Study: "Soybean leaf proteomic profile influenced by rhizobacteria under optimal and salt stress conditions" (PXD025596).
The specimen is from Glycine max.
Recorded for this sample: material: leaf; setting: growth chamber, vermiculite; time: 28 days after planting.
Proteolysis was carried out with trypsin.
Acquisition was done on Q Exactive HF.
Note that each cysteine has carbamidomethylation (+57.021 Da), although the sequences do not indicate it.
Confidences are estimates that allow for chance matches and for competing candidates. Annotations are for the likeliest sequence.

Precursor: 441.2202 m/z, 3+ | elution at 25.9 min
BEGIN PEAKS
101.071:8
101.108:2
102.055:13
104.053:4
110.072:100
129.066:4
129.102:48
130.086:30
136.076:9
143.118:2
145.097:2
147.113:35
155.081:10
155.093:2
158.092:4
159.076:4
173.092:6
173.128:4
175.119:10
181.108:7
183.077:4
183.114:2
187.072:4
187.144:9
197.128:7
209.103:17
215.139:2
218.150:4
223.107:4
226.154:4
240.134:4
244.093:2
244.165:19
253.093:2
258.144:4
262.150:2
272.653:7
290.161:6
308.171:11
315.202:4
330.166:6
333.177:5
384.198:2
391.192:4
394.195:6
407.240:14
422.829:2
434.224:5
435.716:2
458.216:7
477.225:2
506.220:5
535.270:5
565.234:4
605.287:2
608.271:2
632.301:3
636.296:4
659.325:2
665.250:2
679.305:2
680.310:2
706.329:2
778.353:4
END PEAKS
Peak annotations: 110.072 (imm H) | 129.102 (y1-H2O) | 147.113 (y1) | 130.086 (y1-NH3) | 209.103 (b2) | 407.240 (b4) | 102.055 (imm E) | 308.171 (b3) | 101.071 (imm Q) | 458.216 (y8^2) | 181.108 (a2) | 272.653 (b5^2) | 394.195 (b7^2) | 330.166 (b6^2) | 290.161 (b3-H2O) | 535.270 (y5) | 333.177 (y3) | 434.224 (y4) | 187.072 (GE internal) | 159.076 (TG internal) | 778.353 (y7) | 258.144 (y2-H2O) | 659.325 (b6) | 101.108 (imm K) | 253.093 (HD internal) | 435.716 (b8-H2O^2) | 244.093 (DQ internal)
Proposed peptides:
#1 HAVVHDQTTGEK | 0.99
Calculated monoisotopic mass: 1320.6422 Da | Cleavages seen: 9 of 11 | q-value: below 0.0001 | Neutral mass: 1320.639 Da